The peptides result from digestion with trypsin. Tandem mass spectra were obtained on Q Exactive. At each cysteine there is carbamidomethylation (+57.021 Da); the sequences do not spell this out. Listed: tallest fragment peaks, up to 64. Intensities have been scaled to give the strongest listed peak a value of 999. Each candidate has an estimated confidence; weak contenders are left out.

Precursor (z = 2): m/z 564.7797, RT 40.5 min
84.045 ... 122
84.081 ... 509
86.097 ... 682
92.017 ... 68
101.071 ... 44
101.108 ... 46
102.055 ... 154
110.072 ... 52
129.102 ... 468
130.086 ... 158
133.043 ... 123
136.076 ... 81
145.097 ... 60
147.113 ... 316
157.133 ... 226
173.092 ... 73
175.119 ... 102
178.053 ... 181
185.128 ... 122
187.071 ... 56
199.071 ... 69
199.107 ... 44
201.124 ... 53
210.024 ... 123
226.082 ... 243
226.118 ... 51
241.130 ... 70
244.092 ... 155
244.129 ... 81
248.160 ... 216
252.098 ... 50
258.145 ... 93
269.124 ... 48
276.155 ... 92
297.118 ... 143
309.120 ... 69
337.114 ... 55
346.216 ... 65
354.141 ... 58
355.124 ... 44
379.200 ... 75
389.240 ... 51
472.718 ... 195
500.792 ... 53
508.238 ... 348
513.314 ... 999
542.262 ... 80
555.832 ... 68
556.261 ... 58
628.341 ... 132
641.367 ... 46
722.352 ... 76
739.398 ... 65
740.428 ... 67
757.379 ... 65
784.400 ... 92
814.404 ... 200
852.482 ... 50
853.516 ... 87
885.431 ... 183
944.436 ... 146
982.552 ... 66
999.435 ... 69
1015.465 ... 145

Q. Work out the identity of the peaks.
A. {"y1": 147.113, "y2": 248.160, "y3": 379.200, "y4": 542.262, "y6": 784.400, "y7": 944.436, "y7++": 472.718, "y8": 1015.465, "y8++": 508.238, "b2": 185.128, "y1-H2O": 129.102, "y1-NH3": 130.086, "a2": 157.133, "parent-NH3++": 556.261, "Imm-K-NH3": 84.081, "Imm-L/I": 86.097, "Imm-K": 101.108, "Imm-C(cam)": 133.043, "Imm-Y": 136.076}

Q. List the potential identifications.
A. IACNKYMTK (99%)

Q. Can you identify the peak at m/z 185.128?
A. That's b2 at m/z 185.128, in other words the first 2 residues (IA), charge 1+.

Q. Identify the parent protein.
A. 60S ribosomal protein L10-like (LOC104240784, A0A1U7Y5A6, Nicotiana sylvestris), residues 70 to 78; number of other genes with the same peptide: 3.